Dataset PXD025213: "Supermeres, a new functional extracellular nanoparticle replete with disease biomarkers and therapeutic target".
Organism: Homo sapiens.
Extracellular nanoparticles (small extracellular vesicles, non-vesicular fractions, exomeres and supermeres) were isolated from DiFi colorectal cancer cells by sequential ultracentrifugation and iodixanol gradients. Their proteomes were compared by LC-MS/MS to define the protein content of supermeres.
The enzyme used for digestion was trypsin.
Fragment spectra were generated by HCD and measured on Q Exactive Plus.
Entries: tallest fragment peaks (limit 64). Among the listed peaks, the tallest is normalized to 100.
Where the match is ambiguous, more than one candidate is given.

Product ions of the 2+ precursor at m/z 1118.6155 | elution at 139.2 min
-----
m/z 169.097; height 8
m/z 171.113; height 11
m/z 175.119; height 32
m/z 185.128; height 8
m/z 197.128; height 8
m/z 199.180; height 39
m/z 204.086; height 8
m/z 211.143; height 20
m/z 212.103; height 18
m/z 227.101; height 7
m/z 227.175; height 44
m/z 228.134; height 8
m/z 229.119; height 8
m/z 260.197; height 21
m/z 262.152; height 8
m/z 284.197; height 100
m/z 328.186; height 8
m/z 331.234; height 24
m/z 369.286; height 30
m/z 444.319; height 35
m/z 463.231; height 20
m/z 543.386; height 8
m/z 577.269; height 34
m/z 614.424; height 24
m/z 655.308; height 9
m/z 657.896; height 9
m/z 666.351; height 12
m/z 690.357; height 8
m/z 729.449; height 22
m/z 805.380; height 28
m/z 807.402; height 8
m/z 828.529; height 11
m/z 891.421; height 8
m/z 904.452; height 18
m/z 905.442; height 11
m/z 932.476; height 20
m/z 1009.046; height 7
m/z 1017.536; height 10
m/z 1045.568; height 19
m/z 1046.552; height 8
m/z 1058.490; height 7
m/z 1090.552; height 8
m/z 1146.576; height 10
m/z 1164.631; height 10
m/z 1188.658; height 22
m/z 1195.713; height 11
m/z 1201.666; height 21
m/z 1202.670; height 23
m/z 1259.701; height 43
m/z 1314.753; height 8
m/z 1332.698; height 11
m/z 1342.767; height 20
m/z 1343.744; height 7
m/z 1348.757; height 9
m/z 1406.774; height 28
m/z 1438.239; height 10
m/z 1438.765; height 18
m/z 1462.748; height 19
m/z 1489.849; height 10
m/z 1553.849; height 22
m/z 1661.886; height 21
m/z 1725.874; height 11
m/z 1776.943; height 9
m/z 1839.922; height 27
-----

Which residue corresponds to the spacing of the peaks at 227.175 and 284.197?
Taking the difference yields 57.022, in agreement with glycine (G), residue mass 57.021.

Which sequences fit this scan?
IIGINGDFFANM[Oxidation]VVDAVLAIK [99%]

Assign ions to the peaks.
260.197	y(2)+
331.234	y(3)+
444.319	y(4)+
543.386	y(5)+
614.424	y(6)+
729.449	y(7)+
1188.658	y(11)+
1259.701	y(12)+
1406.774	y(13)+
1553.849	y(14)+
1725.874	y(16)+
1839.922	y(17)+
227.175	b(2)+
284.197	b(3)+
1342.767	y(13)-CH4SO+
1489.849	y(14)-CH4SO+
1661.886	y(16)-CH4SO+
666.351	b(7)-NH3+
199.180	a(2)+
171.113	int(IG)
185.128	int(LA)
228.134	int(IN)